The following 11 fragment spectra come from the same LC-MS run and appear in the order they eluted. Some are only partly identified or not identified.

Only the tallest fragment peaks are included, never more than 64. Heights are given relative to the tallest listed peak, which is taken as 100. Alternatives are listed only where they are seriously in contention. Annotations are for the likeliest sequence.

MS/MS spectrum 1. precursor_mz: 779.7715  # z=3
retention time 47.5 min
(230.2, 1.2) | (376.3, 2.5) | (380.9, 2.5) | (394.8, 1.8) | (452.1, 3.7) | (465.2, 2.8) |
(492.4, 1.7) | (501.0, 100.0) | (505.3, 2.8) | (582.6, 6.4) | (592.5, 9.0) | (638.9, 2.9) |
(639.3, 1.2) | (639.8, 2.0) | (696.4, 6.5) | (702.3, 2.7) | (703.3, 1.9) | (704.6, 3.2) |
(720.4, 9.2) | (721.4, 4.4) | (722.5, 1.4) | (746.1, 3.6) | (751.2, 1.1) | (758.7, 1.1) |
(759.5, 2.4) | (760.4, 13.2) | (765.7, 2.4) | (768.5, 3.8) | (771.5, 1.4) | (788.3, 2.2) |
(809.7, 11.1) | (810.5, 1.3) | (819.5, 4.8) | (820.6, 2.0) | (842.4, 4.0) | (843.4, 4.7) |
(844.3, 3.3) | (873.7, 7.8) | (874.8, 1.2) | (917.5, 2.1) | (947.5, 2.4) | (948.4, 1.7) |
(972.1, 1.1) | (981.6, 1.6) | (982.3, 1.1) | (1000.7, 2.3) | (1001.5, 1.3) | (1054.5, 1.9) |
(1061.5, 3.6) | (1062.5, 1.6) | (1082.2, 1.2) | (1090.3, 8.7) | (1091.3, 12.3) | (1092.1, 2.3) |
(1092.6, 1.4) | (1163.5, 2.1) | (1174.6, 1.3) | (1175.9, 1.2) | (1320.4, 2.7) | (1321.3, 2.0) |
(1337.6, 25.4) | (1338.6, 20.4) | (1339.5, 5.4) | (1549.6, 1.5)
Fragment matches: 376.3 (y1); 505.3 (y2); 592.5 (y3); 720.4 (y4); 819.5 (y5); 947.5 (y6); 1061.5 (y7); 1337.6 (y9); 1000.7 (b5); 501.0 (b5^2); 1163.5 (b6); 582.6 (b6^2); 638.9 (b7^2); 809.7 (b10^2); 873.7 (b11^2); 702.3 (y4-18); 760.4 (b9^2 or a3); 721.4 (y4 isotope); 820.6 (y5 isotope); 948.4 (y6 isotope); 1062.5 (y7 isotope); 1338.6 (y9 isotope)
Best hit: (tmt)-SNK(tmt)PN(deam)YINQVQSEK(tmt)
Reliability: 0.98
Mods: a TMT 6/10/11-plex tag on the N-terminus, a TMT 6/10/11-plex tag on K3, deamidation on N5 and a TMT 6/10/11-plex tag on K14; Bond coverage: 9 of 13

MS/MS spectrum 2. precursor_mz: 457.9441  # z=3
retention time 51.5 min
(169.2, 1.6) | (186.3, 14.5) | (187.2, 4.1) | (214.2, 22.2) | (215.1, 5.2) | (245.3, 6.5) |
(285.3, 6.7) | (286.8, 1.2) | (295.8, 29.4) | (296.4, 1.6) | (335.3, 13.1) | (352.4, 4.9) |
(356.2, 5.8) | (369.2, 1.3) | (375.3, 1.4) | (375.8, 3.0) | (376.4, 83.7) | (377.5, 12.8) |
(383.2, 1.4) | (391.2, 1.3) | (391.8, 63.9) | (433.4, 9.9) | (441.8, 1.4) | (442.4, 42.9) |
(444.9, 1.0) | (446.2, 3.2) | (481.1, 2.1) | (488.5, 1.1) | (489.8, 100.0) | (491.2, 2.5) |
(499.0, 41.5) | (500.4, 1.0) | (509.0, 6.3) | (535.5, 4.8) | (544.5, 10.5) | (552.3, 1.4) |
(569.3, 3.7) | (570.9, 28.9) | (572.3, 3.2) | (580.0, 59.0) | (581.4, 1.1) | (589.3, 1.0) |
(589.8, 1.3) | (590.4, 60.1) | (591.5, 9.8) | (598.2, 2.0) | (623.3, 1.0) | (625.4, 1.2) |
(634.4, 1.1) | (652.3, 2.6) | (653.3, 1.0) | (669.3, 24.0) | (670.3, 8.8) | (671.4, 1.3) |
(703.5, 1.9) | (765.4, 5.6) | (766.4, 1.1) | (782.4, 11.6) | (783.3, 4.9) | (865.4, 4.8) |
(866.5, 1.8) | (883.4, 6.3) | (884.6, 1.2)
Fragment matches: 376.4 (y1); 245.3 (y2^2); 590.4 (y3); 295.8 (y3^2); 352.4 (y4^2); 509.0 (y8^2); 544.5 (y9^2); 580.0 (y10^2); 214.2 (b2); 285.3 (b3); 356.2 (b4); 669.3 (b8); 335.3 (b8^2); 782.4 (b9); 391.8 (b9^2); 883.4 (b10); 442.4 (b10^2); 499.0 (b11^2); 535.5 (y9-18^2); 570.9 (y10-18^2); 865.4 (b10-18); 433.4 (b10-18^2); 186.3 (a2); 489.8 (b11-18^2 or y2); 377.5 (y1 isotope); 591.5 (y3 isotope); 670.3 (b8 isotope); 783.3 (b9 isotope); 866.5 (b10-18 isotope); 884.6 (b10 isotope)
Best hit: NVAAGANAITLK(tmt)
Reliability: 0.99
Mods: a TMT 6/10/11-plex tag on K12; Bond coverage: 7 of 11

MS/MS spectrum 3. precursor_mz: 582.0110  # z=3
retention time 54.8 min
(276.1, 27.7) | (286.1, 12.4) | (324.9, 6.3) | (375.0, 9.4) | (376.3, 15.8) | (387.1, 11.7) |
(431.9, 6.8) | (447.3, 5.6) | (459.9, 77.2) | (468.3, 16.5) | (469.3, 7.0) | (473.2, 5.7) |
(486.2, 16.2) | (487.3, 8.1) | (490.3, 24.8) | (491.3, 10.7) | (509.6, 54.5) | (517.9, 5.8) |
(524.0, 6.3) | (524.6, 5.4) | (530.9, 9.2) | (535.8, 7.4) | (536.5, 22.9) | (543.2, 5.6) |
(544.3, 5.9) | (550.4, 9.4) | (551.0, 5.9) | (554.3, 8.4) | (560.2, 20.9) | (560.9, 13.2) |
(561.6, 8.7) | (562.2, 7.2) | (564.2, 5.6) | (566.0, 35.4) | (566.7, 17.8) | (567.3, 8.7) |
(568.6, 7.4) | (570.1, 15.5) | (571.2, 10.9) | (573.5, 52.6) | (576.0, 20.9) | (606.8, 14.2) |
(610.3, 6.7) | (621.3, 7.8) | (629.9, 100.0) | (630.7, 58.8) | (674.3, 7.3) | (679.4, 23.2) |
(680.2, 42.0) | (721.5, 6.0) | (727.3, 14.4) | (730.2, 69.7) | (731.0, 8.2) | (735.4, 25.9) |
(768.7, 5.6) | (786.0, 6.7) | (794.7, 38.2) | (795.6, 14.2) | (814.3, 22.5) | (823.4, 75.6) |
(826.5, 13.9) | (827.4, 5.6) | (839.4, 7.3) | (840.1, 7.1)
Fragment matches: 276.1 (y2); 375.0 (y4^2); 459.9 (y6^2); 509.6 (y7^2); 566.0 (y8^2); 629.9 (y9^2); 679.4 (y10^2); 730.2 (y11^2); 794.7 (y12^2); 823.4 (y13^2); 286.1 (b3); 387.1 (b4); 486.2 (b5); 727.3 (b7); 826.5 (b8); 735.4 (b12^2); 468.3 (b5-18); 576.0 (p-18^3); 469.3 (b5-18 isotope); 827.4 (b8 isotope)
Best hit: VGETVQIVGIK(tmt)DTR
Reliability: 0.99
Mods: a TMT 6/10/11-plex tag on K11; Bond coverage: 10 of 13

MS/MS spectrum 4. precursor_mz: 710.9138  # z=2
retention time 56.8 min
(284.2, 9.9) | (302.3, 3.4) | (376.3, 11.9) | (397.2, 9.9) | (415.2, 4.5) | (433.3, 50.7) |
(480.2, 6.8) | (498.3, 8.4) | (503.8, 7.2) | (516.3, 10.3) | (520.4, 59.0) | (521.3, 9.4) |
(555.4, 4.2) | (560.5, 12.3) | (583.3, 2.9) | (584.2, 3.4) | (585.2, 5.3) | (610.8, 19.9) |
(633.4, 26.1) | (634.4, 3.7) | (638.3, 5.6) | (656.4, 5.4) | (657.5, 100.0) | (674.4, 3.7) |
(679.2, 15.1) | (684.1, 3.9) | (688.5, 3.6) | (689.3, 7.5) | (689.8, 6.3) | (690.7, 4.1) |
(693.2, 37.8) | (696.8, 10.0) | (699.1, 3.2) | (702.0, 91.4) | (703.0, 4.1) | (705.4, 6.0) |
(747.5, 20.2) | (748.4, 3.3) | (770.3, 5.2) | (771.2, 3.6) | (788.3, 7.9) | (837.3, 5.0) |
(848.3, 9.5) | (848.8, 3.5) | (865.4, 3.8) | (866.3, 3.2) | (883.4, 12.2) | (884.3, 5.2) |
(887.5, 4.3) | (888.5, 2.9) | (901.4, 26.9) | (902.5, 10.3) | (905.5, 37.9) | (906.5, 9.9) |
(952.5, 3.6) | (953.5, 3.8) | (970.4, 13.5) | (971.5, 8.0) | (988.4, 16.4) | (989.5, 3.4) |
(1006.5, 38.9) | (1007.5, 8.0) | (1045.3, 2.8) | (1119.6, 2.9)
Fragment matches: 376.3 (y1); 433.3 (y2); 520.4 (y3); 633.4 (y4); 747.5 (y5); 848.3 (y6); 905.5 (y7); 1006.5 (y8); 503.8 (y8^2); 1119.6 (y9); 560.5 (y9^2); 610.8 (y10^2); 302.3 (b3); 516.3 (b5); 674.4 (b7); 788.3 (b8); 901.4 (b9); 988.4 (b10); 887.5 (y7-18); 284.2 (b3-18); 397.2 (b4-18); 498.3 (b5-18); 555.4 (b6-18); 656.4 (b7-18); 770.3 (b8-18); 883.4 (b9-18); 970.4 (b10-18); 702.0 (p-18^2); 521.3 (y3 isotope); 634.4 (y4 isotope); 748.4 (y5 isotope); 884.3 (b9-18 isotope); 902.5 (b9 isotope); 906.5 (y7 isotope); 1007.5 (y8 isotope)
Best hit: SLTITGTNLSGK(tmt)
Reliability: 0.99
Mods: a TMT 6/10/11-plex tag on K12; Bond coverage: 10 of 11

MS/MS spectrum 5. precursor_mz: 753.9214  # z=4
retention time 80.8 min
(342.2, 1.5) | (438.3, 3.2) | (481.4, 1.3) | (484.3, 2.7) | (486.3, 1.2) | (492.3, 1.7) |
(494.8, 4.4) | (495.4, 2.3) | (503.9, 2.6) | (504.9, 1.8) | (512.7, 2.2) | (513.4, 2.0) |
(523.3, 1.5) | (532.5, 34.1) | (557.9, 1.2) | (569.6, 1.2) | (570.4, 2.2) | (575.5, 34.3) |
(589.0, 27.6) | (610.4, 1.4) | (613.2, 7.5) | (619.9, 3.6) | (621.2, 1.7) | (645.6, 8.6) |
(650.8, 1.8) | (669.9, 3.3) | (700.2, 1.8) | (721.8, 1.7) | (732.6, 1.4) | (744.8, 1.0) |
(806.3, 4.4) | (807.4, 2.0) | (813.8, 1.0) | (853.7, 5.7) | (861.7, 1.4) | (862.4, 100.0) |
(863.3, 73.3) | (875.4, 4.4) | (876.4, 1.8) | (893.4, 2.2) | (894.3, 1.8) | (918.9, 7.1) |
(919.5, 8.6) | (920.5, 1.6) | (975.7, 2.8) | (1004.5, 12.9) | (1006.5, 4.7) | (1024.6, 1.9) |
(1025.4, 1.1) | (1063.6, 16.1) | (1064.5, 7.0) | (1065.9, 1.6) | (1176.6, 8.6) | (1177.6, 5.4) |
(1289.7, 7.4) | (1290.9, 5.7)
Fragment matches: 484.3 (y4^2); 512.7 (y5^2); 570.4 (y6^2); 619.9 (y7^2); 862.4 (y12^2); 575.5 (y12^3); 918.9 (y13^2); 613.2 (y13^3); 975.7 (y14^2); 1004.5 (y15^2); 669.9 (y15^3); 806.3 (b5); 893.4 (b6); 1006.5 (b7); 1063.6 (b8); 532.5 (b8^2); 1176.6 (b9); 589.0 (b9^2); 1289.7 (b10); 645.6 (b10^2); 875.4 (b6-18); 807.4 (b5 isotope); 876.4 (b6-18 isotope); 1064.5 (b8 isotope); 1177.6 (b9 isotope); 1290.9 (b10 isotope)
Best hit: (tmt)-YVEGQSIGIIPDGTDVN(deam)GK(tmt)PHK(tmt)
Reliability: 0.98
Mods: a TMT 6/10/11-plex tag on the N-terminus, deamidation on N17, a TMT 6/10/11-plex tag on K19 and a TMT 6/10/11-plex tag on K22; Bond coverage: 10 of 21

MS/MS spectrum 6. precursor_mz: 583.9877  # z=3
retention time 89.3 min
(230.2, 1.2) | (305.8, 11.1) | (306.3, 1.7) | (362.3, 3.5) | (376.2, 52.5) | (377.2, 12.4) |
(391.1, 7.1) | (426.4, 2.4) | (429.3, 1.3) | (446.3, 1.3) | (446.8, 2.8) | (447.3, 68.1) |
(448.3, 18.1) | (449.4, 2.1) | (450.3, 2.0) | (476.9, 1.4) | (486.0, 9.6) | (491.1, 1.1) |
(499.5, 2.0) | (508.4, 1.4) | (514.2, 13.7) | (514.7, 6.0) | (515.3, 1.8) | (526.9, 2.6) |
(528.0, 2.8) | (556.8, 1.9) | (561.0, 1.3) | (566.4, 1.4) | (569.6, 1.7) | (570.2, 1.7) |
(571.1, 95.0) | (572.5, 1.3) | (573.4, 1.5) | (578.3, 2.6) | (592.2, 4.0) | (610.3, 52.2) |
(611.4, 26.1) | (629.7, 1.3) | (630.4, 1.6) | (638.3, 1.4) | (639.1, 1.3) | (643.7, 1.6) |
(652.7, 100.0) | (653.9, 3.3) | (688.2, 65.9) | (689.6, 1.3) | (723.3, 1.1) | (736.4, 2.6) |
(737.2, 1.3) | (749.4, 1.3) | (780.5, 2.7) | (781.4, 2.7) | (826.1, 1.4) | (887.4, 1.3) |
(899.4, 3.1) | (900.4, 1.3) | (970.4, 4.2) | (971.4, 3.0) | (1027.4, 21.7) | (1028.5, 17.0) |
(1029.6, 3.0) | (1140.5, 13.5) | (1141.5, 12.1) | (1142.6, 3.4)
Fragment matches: 376.2 (y1); 447.3 (y2); 610.3 (y3); 305.8 (y3^2); 362.3 (y4^2); 780.5 (y5); 426.4 (y6^2); 736.4 (b4); 899.4 (b5); 970.4 (b6); 486.0 (b6^2); 1027.4 (b7); 514.2 (b7^2); 1140.5 (b8); 571.1 (b8^2); 652.7 (b9^2); 688.2 (b10^2); 377.2 (y1 isotope); 448.3 (y2 isotope); 611.4 (y3 isotope); 737.2 (b4 isotope); 900.4 (b5 isotope); 971.4 (b6 isotope); 1028.5 (b7 isotope); 1141.5 (b8 isotope)
Best hit: (tmt)-DIN(deam)YYAGLYAK(tmt)
Reliability: 0.95
Mods: a TMT 6/10/11-plex tag on the N-terminus, deamidation on N3 and a TMT 6/10/11-plex tag on K11; Bond coverage: 7 of 10

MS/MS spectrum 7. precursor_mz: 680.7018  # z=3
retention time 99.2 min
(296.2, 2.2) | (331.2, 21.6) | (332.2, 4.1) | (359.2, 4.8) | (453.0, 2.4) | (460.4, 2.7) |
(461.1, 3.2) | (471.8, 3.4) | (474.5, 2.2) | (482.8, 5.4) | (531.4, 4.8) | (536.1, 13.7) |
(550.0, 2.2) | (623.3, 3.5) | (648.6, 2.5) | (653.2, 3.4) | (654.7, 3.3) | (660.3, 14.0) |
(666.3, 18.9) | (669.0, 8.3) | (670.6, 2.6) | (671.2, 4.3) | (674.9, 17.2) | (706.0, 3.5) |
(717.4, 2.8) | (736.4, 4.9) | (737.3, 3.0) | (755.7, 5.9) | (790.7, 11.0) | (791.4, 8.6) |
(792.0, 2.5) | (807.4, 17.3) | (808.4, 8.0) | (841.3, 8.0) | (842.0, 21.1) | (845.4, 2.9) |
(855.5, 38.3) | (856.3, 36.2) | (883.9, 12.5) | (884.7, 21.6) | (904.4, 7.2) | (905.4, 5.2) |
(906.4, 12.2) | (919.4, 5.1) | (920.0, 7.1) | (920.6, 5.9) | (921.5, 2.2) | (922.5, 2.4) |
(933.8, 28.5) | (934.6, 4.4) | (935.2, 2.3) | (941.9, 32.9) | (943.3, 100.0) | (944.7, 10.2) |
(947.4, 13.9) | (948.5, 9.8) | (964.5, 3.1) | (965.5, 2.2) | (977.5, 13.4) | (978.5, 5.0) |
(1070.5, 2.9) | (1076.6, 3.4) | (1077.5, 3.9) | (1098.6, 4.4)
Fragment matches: none made
Best hit: no confident match

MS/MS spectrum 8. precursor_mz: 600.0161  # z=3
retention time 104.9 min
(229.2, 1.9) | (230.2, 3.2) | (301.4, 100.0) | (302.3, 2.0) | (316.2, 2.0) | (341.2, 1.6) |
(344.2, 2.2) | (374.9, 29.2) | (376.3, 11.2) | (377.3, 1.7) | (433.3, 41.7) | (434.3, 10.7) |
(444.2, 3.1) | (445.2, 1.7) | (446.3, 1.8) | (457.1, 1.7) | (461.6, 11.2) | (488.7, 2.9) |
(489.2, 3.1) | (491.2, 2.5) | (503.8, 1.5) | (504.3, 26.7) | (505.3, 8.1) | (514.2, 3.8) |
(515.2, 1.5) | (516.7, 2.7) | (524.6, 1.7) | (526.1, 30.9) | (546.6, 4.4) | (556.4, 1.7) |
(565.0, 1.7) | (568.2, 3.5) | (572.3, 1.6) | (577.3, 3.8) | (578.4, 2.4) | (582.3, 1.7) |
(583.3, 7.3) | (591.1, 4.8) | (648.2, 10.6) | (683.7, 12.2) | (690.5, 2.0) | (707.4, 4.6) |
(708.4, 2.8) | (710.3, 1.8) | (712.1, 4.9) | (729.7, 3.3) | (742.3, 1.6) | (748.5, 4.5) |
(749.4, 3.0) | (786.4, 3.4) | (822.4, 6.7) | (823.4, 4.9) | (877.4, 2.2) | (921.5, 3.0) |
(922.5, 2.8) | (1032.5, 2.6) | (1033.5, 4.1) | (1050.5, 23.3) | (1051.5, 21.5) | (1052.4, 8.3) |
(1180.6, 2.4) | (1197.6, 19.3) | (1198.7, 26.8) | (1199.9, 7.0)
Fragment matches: 376.3 (y1); 433.3 (y2); 504.3 (y3); 301.4 (y4^2); 748.5 (y5); 374.9 (y5^2); 877.4 (y6); 489.2 (y7^2); 546.6 (y8^2); 729.7 (y12^2); 786.4 (y13^2); 341.2 (b3); 707.4 (b7); 822.4 (b8); 921.5 (b9); 461.6 (b9^2); 1050.5 (b10); 526.1 (b10^2); 1197.6 (b11); 648.2 (b12^2); 683.7 (b13^2); 712.1 (b14^2); 583.3 (y4-18); 577.3 (b6-17); 1180.6 (b11-17); 377.3 (y1 isotope); 434.3 (y2 isotope); 505.3 (y3 isotope)
Best hit: QVIGPVLDVEFPAGK(tmt)
Reliability: 0.99
Mods: a TMT 6/10/11-plex tag on K15; Bond coverage: 10 of 14

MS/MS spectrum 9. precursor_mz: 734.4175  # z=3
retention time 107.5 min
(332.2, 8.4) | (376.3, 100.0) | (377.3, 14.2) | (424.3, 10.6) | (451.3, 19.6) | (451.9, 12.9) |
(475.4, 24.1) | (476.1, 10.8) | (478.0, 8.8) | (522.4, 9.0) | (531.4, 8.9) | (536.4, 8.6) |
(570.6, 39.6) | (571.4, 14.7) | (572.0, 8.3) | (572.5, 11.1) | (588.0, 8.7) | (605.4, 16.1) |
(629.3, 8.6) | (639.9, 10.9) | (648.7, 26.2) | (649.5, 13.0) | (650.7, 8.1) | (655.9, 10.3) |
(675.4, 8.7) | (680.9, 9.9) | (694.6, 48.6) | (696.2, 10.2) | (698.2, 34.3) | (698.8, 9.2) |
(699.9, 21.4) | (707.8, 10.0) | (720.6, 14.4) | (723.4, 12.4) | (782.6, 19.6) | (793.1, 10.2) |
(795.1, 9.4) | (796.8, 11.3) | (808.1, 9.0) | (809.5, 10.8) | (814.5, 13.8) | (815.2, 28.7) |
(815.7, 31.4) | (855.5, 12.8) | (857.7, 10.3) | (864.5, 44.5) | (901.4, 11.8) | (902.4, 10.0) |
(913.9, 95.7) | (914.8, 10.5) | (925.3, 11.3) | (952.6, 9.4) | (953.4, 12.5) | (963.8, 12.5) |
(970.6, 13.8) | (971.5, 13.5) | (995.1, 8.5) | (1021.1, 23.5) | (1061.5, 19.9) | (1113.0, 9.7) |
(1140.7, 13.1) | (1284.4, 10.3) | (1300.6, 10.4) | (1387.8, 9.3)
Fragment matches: 376.3 (y1); 475.4 (y2); 814.5 (y5); 451.3 (y6^2); 1061.5 (y7); 531.4 (y7^2); 629.3 (b5); 970.6 (b8); 1140.7 (b10); 570.6 (b10^2); 1387.8 (b12); 694.6 (b12^2); 913.9 (b16^2); 377.3 (y1 isotope)
Best hit: (tmt)-VGGADLIDVAC(cam)SPELVK(tmt)
Reliability: 0.90
Mods: a TMT 6/10/11-plex tag on the N-terminus, carbamidomethylation on C11 and a TMT 6/10/11-plex tag on K17; Bond coverage: 7 of 16

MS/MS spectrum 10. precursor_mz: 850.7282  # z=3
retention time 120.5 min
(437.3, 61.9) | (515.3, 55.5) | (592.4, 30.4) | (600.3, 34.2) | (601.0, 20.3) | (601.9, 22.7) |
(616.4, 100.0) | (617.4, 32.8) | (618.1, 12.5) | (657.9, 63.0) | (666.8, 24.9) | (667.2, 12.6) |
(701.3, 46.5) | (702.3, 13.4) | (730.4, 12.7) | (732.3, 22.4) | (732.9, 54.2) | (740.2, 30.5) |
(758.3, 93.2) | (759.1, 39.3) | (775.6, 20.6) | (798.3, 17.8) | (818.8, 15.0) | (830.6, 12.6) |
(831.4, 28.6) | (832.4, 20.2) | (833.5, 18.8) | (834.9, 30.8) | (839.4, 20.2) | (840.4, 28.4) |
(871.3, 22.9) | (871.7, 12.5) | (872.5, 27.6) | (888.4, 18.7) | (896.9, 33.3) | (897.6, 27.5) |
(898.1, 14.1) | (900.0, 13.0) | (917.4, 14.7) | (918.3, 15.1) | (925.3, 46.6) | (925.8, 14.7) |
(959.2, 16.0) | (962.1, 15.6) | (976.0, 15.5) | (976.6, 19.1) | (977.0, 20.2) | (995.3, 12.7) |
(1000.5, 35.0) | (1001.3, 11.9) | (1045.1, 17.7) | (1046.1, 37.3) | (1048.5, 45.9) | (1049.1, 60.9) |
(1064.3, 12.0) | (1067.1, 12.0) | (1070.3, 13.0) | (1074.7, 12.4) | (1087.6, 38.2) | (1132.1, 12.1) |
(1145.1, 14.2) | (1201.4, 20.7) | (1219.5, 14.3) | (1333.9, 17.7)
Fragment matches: 437.3 (y3); 600.3 (y4); 701.3 (y5); 758.3 (y6); 1000.5 (y8); 1087.6 (y9); 515.3 (b3); 616.4 (b4); 1219.5 (b10); 732.3 (b12^2); 840.4 (b14^2); 896.9 (b15^2); 925.3 (b16^2); 976.0 (b17^2); 831.4 (b14-18^2); 1048.5 (b18-18^2); 666.8 (b11^2 or y11^2); 617.4 (b4 isotope); 702.3 (y5 isotope); 759.1 (y6 isotope); 1001.3 (y8 isotope)
Best hit: (tmt)-N(deam)GITPGDC(cam)SSLMSEIGTYFDR
Reliability: 0.95
Mods: a TMT 6/10/11-plex tag on the N-terminus, deamidation on N1 and carbamidomethylation on C8; Bond coverage: 10 of 20

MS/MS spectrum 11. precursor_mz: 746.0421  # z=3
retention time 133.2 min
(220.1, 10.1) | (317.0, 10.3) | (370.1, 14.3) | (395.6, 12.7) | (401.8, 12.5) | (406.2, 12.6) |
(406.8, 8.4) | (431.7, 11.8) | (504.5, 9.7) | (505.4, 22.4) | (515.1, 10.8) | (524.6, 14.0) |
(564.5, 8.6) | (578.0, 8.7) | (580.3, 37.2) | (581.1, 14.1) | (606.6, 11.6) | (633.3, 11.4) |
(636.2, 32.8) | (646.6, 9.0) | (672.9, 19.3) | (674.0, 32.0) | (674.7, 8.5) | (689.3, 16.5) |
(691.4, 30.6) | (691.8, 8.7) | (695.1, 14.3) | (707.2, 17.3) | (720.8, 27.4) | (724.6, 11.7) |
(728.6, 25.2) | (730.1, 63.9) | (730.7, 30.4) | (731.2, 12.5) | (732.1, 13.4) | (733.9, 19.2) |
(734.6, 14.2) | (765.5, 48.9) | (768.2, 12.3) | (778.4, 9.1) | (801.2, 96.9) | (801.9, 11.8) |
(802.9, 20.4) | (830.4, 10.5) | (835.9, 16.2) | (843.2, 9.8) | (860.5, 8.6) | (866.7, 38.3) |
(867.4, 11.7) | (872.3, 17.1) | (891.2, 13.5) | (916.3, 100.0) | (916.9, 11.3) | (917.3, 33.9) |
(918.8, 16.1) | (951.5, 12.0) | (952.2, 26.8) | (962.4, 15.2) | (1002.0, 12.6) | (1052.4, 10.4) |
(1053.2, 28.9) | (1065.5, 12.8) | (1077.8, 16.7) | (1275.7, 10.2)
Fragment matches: 220.1 (y2); 406.2 (y4); 505.4 (y5); 636.2 (y6); 778.4 (y8); 962.4 (y10); 1077.8 (y11); 918.8 (b7); 730.1 (b12^2); 765.5 (b13^2); 801.2 (b14^2); 866.7 (b15^2); 916.3 (b16^2); 951.5 (b17^2)
Best hit: (tmt)-GEFINAGQIDALAAMVADSN
Reliability: 0.90
Mods: a TMT 6/10/11-plex tag on the N-terminus; Bond coverage: 10 of 19

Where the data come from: This sample is of Paulinella chromatophora origin. Spatial proteomics (LOPIT-DC) of the amoeba Paulinella chromatophora to map protein localisation, including the recently acquired photosynthetic chromatophore organelle. Four independent cultures were lysed and fractionated by differential ultracentrifugation into 10 fractions plus whole cell lysate, which were TMT-labelled and pooled per replicate. Sample details: material: cells; channels: 10 differential centrifugation fractions plus whole cell lysate. Protease used: trypsin. Fragmentation was carried out by CID, with Orbitrap Fusion Lumos as the instrument. Fragment m/z values are accurate only to about 0.5.